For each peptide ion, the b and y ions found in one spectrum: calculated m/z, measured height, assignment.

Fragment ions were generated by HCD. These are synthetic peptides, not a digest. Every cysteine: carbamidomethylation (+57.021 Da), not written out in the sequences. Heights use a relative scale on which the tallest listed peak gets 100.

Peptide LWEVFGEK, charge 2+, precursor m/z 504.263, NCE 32
147.113 [9] y1+, 276.155 [6] y2+, 300.171 [29] b2+, 333.177 [28] y3+
429.213 [6] b3+, 447.721 [2] y7++, 480.245 [44] y4+, 528.282 [1] b4+
579.314 [31] y5+, 708.356 [100] y6+, 894.436 [42] y7+

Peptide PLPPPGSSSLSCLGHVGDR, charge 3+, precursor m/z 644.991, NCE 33
175.119 [32] y1+, 211.144 [32] b2+, 292.151 [6] y5++, 320.662 [3] y6++
347.167 [22] y3+, 446.236 [14] y4+, 583.295 [7] y5+, 640.316 [38] y6+
644.309 [60] y12++, 716.336 [16] y14++, 753.400 [18] y7+, 764.862 [100] y15++
813.389 [95] y16++, 861.915 [23] y17++, 913.431 [16] y8+, 1000.463 [19] y9+

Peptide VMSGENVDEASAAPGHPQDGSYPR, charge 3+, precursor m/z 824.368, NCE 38
175.119 [7] y1+, 231.116 [16] b2+, 272.172 [11] y2+, 318.148 [4] b3+
435.235 [4] y3+, 460.217 [9] y8++, 528.747 [8] y9++, 557.257 [3] y10++
579.289 [75] y5+, 605.784 [31] y11++, 618.255 [4] b6+, 641.302 [10] y12++
676.821 [3] y13++, 694.315 [10] y6+, 717.324 [2] b7+, 720.337 [7] y14++
755.855 [3] y15++, 820.377 [2] y16++, 822.374 [8] y7+, 919.427 [100] y8+
1056.486 [6] y9+, 1113.507 [11] y10+, 1210.560 [60] y11+, 1281.597 [11] y12+
1352.634 [6] y13+, 1439.666 [9] y14+, 1510.703 [4] y15+, 1754.773 [2] y17+

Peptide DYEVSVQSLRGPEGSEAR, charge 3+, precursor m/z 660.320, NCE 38
175.119 [29] y1+, 188.103 [1] y3++, 246.156 [53] y2+, 279.098 [57] b2+
408.140 [27] b3+, 462.231 [1] y4+, 479.739 [5] y9++, 507.209 [2] b4+
519.252 [20] y5+, 536.281 [6] y10++, 579.797 [15] y11++, 643.826 [23] y12++
648.295 [2] y6+, 693.360 [21] y13++, 736.876 [100] y14++, 745.348 [9] y7+
786.410 [65] y15++, 802.369 [34] y8+, 850.932 [41] y16++

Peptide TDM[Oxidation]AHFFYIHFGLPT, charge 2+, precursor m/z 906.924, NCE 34
217.082 [5] b2+, 217.118 [100] y2+, 330.202 [3] y3+, 364.117 [6] b3+
435.154 [3] b4+, 571.752 [2] b9++, 572.213 [9] b5+, 640.282 [23] b10++
671.351 [7] y6+, 713.816 [4] b11++, 719.282 [9] b6+, 742.327 [27] b12++
798.869 [6] b13++, 798.887 [6] y13++, 866.350 [11] b7+, 1029.413 [24] b8+
1094.567 [3] y9+, 1142.498 [35] b9+, 1241.635 [4] y10+

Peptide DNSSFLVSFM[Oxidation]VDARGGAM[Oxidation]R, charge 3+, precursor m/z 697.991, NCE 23
175.119 [5] y1+, 230.077 [21] b2+, 317.109 [6] b3+, 367.690 [5] y7++
548.255 [6] y10++, 621.790 [22] y11++, 663.336 [11] y6+, 664.294 [6] b6+
665.306 [88] y12++, 714.840 [100] y13++, 763.362 [18] b7+, 771.382 [70] y14++
844.916 [40] y15++, 888.432 [26] y16++, 931.948 [44] y17++

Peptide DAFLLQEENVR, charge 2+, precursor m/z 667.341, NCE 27
175.119 [8] y1+, 187.071 [12] b2+, 274.187 [4] y2+, 334.140 [100] b3+
387.691 [3] y6++, 388.230 [9] y3+, 444.233 [7] y7++, 447.224 [47] b4+
500.775 [6] y8++, 517.273 [16] y4+, 560.308 [12] b5+, 574.309 [11] y9++
609.828 [1] y10++, 646.315 [35] y5+, 688.366 [2] b6+, 774.374 [82] y6+
817.409 [2] b7+, 887.458 [81] y7+, 946.452 [1] b8+, 1000.542 [27] y8+
1147.611 [3] y9+, 1159.563 [1] b10+

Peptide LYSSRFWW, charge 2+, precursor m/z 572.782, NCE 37
205.097 [9] y1+, 277.155 [6] b2+, 391.176 [6] y2+, 607.320 [11] b5+
694.346 [4] y4+, 754.388 [4] b6+, 781.378 [13] y5+, 868.410 [100] y6+
940.468 [3] b7+, 1031.473 [29] y7+

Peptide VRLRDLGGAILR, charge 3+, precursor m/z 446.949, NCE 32
175.119 [99] y1+, 201.147 [5] y3++, 256.177 [7] b2+, 263.185 [11] b4++
288.203 [26] y2+, 320.698 [100] b5++, 377.240 [4] b6++, 401.287 [32] y3+
434.262 [11] b8++, 469.780 [69] b9++, 472.324 [14] y4+, 526.322 [78] b10++
529.346 [36] y5+, 542.335 [68] y10++, 582.864 [28] b11++, 586.367 [85] y6+
699.451 [56] y7+, 814.478 [8] y8+, 938.553 [5] b9+

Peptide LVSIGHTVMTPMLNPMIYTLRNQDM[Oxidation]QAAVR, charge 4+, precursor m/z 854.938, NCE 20
175.119 [3] y1+, 213.160 [8] b2+, 520.284 [7] b10++, 568.810 [8] b11++
602.796 [3] y10++, 634.331 [11] b12++, 641.657 [37] y16+++, 659.338 [3] y11++
679.672 [11] y17+++, 690.873 [10] b13++, 691.356 [13] y6+, 709.862 [5] y12++
717.366 [3] y18+++, 747.894 [13] b14++, 791.394 [34] y13++, 793.397 [36] y20+++
796.420 [8] b15++, 827.080 [5] y21+++, 828.437 [3] b22+++, 847.936 [19] y14++
861.941 [3] b16++, 913.456 [8] y15++, 938.513 [8] b9+, 961.982 [100] y16++
1019.004 [38] y17++, 1039.560 [25] b10+, 1068.864 [4] y28+++, 1075.546 [16] y18++
1081.545 [6] b29+++, 1141.066 [4] y19++, 1189.593 [16] y20++, 1240.116 [3] y21++
1267.654 [14] b12+, 1380.738 [7] b13+, 1494.781 [9] b14+

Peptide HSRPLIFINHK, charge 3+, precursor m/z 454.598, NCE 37
147.113 [99] y1+, 191.103 [5] b3++, 225.098 [29] b2+, 239.630 [6] b4++
284.172 [47] y2+, 296.172 [54] b5++, 352.714 [62] b6++, 381.199 [39] b3+
398.215 [22] y3+, 426.248 [100] b7++, 478.252 [12] b4+, 482.790 [16] b8++
511.299 [12] y4+, 539.811 [19] b9++, 591.336 [66] b5+, 612.864 [12] y10++
658.367 [21] y5+, 704.420 [85] b6+, 771.451 [5] y6+, 851.489 [94] b7+
964.573 [25] b8+, 981.588 [9] y8+, 1078.616 [38] b9+

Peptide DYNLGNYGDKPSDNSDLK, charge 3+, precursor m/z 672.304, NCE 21
147.113 [3] y1+, 260.197 [7] y2+, 279.098 [23] b2+, 393.140 [32] b3+
438.209 [4] y8++, 506.225 [12] b4+, 588.281 [8] y11++, 669.812 [11] y12++
726.834 [10] y13++, 755.344 [100] y14++, 811.886 [45] y15++, 868.908 [85] y16++
875.411 [4] y8+

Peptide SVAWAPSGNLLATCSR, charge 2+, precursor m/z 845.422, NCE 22
187.108 [2] b2+, 258.145 [5] b3+, 422.182 [3] y3+, 444.224 [16] b4+
515.261 [37] b5+, 523.229 [6] y4+, 588.296 [25] y11++, 594.266 [7] y5+
612.314 [1] b6+, 623.814 [15] y12++, 699.346 [1] b7+, 707.350 [3] y6+
716.854 [15] y13++, 752.372 [12] y14++, 756.367 [1] b8+, 820.435 [2] y7+
870.410 [1] b9+, 934.477 [1] y8+, 983.495 [2] b10+, 991.499 [3] y9+
1078.531 [3] y10+, 1096.579 [2] b11+, 1167.616 [2] b12+, 1175.584 [100] y11+
1246.621 [24] y12+, 1268.663 [1] b13+, 1432.700 [2] y13+, 1503.737 [1] y14+